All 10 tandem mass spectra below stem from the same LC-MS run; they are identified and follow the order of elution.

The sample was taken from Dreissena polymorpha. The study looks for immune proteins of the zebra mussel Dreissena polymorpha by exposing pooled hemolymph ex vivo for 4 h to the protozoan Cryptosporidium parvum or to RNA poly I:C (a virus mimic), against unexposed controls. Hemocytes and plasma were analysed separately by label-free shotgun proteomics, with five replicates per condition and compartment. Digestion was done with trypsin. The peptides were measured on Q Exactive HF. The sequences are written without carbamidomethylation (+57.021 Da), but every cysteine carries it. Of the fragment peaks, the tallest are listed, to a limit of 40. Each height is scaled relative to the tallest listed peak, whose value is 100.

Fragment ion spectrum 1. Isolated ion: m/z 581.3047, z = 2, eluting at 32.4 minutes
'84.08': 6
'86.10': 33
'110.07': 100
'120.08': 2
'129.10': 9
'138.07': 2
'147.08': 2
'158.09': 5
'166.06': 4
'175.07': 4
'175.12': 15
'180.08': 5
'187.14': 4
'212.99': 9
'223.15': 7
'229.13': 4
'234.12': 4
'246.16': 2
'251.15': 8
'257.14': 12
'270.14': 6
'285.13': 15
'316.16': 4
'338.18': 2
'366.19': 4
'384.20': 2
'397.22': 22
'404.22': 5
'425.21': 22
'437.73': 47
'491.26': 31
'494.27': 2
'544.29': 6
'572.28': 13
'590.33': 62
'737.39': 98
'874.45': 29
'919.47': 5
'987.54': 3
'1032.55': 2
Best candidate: SSLHFVSASAR
Assignment confidence: 99%
Assigned peaks: 86.10 [imm L/I], 110.07 [imm H], 120.08 [imm F], 147.08 [a2], 158.09 [y1-NH3], 175.07 [b2], 175.12 [y1], 223.15 [int. LH-CO], 229.13 [y2-NH3], 246.16 [y2], 251.15 [int. LH], 257.14 [int. HF-CO], 270.14 [b3-H2O], 285.13 [int. HF], 316.16 [y3-NH3], 338.18 [int. SLH], 384.20 [int. HFV], 397.22 [a4], 404.22 [y4], 425.21 [b4], 437.73 [y8^2], 491.26 [y5], 494.27 [y9^2], 544.29 [a5], 572.28 [b5], 590.33 [y6], 737.39 [y7], 874.45 [y8], 987.54 [y9]

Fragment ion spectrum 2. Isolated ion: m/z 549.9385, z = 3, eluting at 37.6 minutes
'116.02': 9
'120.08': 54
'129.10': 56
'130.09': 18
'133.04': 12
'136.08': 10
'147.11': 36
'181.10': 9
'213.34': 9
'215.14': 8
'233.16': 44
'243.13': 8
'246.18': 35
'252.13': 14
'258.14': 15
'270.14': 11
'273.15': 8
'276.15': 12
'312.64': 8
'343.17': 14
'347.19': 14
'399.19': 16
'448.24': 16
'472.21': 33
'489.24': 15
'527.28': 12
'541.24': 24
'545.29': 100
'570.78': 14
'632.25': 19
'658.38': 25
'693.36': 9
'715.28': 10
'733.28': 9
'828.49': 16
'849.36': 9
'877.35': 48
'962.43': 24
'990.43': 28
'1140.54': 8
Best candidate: RGEECTSGLLPTAEK
Assignment confidence: 99%
Assigned peaks: 129.10 [y1-H2O], 130.09 [y1-NH3], 133.04 [imm C(cam)], 147.11 [y1], 252.13 [int. PTA-H2O], 258.14 [y2-H2O], 270.14 [int. PTA], 273.15 [y5^2], 276.15 [y2], 343.17 [b3], 347.19 [y3], 399.19 [int. PTAE], 448.24 [y4], 472.21 [b4], 527.28 [y5-H2O], 545.29 [y5], 632.25 [b5], 658.38 [y6], 715.28 [b6-H2O], 733.28 [b6], 828.49 [y8], 877.35 [b8], 962.43 [a9], 990.43 [b9]

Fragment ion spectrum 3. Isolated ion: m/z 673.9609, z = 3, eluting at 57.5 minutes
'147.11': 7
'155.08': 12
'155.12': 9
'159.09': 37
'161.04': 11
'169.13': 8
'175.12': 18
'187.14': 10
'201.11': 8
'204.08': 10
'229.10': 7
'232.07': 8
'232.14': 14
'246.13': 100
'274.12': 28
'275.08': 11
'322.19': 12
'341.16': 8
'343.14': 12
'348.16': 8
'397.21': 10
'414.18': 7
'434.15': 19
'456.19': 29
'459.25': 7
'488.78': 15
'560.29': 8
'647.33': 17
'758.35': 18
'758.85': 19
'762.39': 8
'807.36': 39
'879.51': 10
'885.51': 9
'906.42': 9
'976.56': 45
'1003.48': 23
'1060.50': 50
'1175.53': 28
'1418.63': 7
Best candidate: CICAPGWDGPVCSTHFR
Assignment confidence: 99%
Assigned peaks: 155.08 [int. PG], 159.09 [imm W], 175.12 [y1], 204.08 [int. CA-CO], 232.07 [int. CA], 246.13 [a2], 274.12 [b2], 322.19 [y2], 341.16 [int. PGW], 434.15 [b3], 456.19 [int. PGWD], 459.25 [y3], 560.29 [y4], 647.33 [y5], 758.35 [y13^2], 758.85 [y13^2 iso1], 807.36 [y6], 906.42 [y7], 1003.48 [y8], 1060.50 [y9], 1175.53 [y10], 1418.63 [y12]

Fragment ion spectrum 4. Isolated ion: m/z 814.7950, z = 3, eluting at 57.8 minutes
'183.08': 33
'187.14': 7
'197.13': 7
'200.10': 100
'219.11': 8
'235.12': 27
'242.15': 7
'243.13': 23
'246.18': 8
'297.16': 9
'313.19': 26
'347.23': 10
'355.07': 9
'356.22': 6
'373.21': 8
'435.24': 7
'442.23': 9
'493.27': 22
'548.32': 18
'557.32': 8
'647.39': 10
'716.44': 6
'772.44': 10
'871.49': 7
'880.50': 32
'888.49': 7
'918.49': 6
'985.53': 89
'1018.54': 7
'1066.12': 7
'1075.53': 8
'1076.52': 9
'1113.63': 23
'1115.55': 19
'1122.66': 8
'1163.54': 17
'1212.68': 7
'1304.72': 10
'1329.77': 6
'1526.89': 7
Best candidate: AQLELQPHTVIVKPGDAANLTVK
Assignment confidence: 99%
Assigned peaks: 183.08 [b2-NH3], 200.10 [b2], 235.12 [int. PH], 242.15 [int. QL], 243.13 [int. LE], 246.18 [y2], 313.19 [b3], 347.23 [y3], 356.22 [int. LEL], 435.24 [int. PHTV], 442.23 [b4], 493.27 [y10^2], 548.32 [y11-H2O^2], 557.32 [y11^2], 647.39 [int. PHTVIV], 716.44 [y7], 871.49 [y17-H2O^2], 880.50 [y17^2], 888.49 [y9], 985.53 [y10], 1018.54 [b9], 1113.63 [y11], 1212.68 [y12]

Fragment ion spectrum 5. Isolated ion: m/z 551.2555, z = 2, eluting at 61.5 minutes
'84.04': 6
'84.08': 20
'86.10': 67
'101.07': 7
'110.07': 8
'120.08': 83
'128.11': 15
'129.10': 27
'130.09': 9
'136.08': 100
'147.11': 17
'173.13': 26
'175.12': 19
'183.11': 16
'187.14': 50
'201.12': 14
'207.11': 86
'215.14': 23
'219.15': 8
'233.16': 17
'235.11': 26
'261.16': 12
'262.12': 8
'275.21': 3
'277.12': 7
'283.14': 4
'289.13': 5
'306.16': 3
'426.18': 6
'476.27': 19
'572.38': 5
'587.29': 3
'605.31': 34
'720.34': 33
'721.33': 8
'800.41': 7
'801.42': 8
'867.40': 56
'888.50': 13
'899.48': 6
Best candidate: AYFDEGLMR
Assignment confidence: 99%
Assigned peaks: 84.04 [imm E-H2O], 86.10 [imm L/I], 120.08 [imm F], 136.08 [imm Y], 175.12 [y1], 207.11 [a2], 235.11 [b2], 289.13 [y2-NH3], 306.16 [y2], 476.27 [y4], 587.29 [y5-H2O], 605.31 [y5], 720.34 [y6], 867.40 [y7]

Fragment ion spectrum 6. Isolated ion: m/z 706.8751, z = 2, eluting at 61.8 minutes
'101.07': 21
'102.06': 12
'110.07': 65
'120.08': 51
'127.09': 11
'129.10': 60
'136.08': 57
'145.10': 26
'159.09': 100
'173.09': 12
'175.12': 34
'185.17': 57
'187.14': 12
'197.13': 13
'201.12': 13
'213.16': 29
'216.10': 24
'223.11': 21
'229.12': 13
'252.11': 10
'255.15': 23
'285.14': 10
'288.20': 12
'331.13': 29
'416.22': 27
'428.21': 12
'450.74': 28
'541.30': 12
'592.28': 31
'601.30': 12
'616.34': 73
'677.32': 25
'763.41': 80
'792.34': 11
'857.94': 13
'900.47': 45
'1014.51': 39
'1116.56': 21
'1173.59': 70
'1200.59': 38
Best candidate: LVWNHFSLGSPR
Assignment confidence: 99%
Assigned peaks: 110.07 [imm H], 120.08 [imm F], 159.09 [imm W], 175.12 [y1], 185.17 [a2], 201.12 [int. SL], 213.16 [b2], 252.11 [int. NH], 255.15 [y2-NH3], 285.14 [int. HF], 416.22 [y4], 450.74 [y8^2], 592.28 [y10-NH3^2], 616.34 [y6], 763.41 [y7], 900.47 [y8], 1014.51 [y9], 1200.59 [y10]

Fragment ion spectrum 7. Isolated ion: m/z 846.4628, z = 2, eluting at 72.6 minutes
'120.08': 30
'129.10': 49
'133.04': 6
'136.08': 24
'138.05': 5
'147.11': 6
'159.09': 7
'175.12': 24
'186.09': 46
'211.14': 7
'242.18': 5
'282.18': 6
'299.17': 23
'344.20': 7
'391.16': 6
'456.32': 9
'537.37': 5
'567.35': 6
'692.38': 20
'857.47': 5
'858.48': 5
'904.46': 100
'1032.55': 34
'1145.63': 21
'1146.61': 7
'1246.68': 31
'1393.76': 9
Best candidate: GQLFTLKPDMLSVSR
Assignment confidence: 99%
Assigned peaks: 120.08 [imm F], 175.12 [y1], 186.09 [b2], 242.18 [int. LK], 299.17 [b3], 692.38 [y6], 904.46 [y8], 1032.55 [y9], 1145.63 [y10], 1246.68 [y11]

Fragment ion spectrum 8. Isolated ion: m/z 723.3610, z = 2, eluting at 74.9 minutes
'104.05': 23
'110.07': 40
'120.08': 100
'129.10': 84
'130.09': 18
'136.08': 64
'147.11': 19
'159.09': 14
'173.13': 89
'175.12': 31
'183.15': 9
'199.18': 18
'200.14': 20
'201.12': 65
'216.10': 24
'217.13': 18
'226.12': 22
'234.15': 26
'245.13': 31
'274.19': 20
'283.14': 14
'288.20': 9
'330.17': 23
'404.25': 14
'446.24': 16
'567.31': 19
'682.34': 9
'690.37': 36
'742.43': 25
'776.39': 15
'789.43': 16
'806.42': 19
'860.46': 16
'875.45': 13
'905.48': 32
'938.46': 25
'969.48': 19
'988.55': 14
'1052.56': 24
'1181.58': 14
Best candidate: SLEFYTNVLGM(ox)R
Assignment confidence: 90%
Assigned peaks: 104.05 [imm M], 120.08 [imm F], 136.08 [imm Y], 173.13 [a2], 175.12 [y1], 201.12 [b2], 330.17 [b3], 806.42 [y7], 905.48 [y8-CH4SO], 969.48 [y8], 1052.56 [y9-CH4SO]

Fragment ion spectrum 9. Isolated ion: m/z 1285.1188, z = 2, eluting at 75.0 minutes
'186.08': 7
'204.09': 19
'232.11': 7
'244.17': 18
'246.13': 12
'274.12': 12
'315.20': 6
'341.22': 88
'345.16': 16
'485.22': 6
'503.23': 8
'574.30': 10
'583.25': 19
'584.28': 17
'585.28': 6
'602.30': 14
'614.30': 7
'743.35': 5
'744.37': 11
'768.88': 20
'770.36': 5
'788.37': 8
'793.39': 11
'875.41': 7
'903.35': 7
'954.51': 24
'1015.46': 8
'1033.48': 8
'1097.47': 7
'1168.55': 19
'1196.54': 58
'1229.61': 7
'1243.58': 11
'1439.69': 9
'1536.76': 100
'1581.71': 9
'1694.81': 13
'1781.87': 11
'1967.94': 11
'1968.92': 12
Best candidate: CLATGVWSGTPPVCEPISCGVPPK
Assignment confidence: 99%
Assigned peaks: 244.17 [y2], 246.13 [a2], 274.12 [b2], 341.22 [y3], 345.16 [b3], 485.22 [b5-H2O], 503.23 [b5], 574.30 [a6], 583.25 [int. PPVCE], 584.28 [b6-H2O], 602.30 [b6], 614.30 [int. PISCGV], 744.37 [y7], 768.88 [y14^2], 770.36 [b7-H2O], 788.37 [b7], 875.41 [b8], 954.51 [y9], 1015.46 [b10-H2O], 1033.48 [b10], 1243.58 [y11], 1439.69 [y13], 1536.76 [y14], 1694.81 [y16], 1781.87 [y17], 1967.94 [y18]

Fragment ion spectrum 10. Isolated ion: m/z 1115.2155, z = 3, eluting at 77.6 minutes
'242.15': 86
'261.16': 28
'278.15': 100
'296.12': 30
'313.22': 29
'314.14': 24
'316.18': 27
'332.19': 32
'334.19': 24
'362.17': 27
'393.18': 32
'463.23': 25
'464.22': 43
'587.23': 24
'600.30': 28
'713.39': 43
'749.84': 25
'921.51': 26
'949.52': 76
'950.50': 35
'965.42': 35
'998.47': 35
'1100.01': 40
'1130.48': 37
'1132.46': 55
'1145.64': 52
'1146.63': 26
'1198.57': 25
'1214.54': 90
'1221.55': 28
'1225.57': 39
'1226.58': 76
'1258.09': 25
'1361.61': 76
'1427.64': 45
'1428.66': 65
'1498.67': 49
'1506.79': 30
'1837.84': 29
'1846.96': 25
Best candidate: AGLVSGDLVHPVPYTPELHFSEFNSSVADMK
Assignment confidence: 90%
Assigned peaks: 242.15 [b3], 278.15 [y2], 334.19 [int. VHP], 362.17 [int. PYT], 393.18 [y3], 464.22 [y4], 600.30 [b7], 713.39 [b8], 749.84 [y13^2], 949.52 [b10], 998.47 [y9], 1100.01 [y19^2], 1145.64 [b12], 1214.54 [y11], 1258.09 [y22-NH3^2], 1361.61 [y12], 1498.67 [y13], 1506.79 [b15], 1837.84 [y16]